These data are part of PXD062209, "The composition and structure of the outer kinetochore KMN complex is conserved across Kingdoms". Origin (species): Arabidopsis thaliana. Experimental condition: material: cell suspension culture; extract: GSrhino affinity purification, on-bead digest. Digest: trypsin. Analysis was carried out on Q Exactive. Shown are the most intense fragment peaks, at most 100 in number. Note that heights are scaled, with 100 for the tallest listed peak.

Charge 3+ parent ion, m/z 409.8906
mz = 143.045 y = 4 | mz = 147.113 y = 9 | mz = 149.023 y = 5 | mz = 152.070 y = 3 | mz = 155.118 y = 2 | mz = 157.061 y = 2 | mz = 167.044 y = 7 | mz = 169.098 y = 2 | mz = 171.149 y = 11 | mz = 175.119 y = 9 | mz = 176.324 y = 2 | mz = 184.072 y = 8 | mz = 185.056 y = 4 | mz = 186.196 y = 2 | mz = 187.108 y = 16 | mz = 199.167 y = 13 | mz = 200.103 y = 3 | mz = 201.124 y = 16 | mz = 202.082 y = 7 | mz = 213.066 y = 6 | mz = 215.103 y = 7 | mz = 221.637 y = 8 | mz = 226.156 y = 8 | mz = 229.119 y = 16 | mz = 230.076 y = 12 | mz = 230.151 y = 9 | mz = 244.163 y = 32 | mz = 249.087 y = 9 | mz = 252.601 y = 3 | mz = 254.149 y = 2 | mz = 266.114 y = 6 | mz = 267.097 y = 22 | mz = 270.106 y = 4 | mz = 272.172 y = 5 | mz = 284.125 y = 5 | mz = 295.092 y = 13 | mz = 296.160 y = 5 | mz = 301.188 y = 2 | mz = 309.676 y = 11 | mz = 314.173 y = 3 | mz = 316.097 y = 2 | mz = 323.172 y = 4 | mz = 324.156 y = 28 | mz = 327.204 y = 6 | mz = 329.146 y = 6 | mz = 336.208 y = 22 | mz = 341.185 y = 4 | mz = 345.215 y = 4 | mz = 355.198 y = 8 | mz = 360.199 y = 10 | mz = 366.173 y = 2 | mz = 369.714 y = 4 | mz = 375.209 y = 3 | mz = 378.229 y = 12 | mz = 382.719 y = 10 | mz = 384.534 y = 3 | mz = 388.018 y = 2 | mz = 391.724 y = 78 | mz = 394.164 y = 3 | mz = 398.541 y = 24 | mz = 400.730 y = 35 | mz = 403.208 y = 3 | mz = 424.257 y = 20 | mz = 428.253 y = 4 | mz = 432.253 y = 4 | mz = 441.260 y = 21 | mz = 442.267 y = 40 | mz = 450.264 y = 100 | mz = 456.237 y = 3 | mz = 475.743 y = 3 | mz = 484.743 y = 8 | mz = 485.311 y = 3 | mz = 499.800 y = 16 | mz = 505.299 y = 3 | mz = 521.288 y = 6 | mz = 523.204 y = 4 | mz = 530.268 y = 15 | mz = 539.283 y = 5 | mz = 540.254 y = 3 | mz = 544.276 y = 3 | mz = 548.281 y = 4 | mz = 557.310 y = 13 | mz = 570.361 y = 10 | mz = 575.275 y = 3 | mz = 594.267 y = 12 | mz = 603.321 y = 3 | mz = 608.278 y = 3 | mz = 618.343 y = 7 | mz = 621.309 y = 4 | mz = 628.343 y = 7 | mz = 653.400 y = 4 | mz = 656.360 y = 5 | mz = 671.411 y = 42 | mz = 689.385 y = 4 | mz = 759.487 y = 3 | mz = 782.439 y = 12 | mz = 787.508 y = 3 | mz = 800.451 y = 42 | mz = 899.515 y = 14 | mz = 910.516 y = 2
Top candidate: NDVVETKPTPK
Confidence: 0.99
PTMs: none; Chemical formula: C53H90N14O19; Bond coverage: 10 of 10
Interpreted peaks:
147.113	y1
187.108	int DV-CO
201.124	int VE-CO
202.082	a2
215.103	int DV
221.637	y4 2+
226.156	y2-H2O
229.119	int VE
230.076	b2
230.151	int TK
244.163	y2
296.160	int PTP
314.173	int DVV
327.204	y3-H2O
329.146	b3
336.208	y6 2+
345.215	y3
391.724	y7-H2O 2+
400.730	y7 2+
424.257	y4-H2O
428.253	int TKPT
441.260	y8-H2O 2+
442.267	y4
450.264	y8 2+
499.800	y9 2+
557.310	y10 2+
570.361	y5
653.400	y6-H2O
671.411	y6
782.439	y7-H2O
800.451	y7
899.515	y8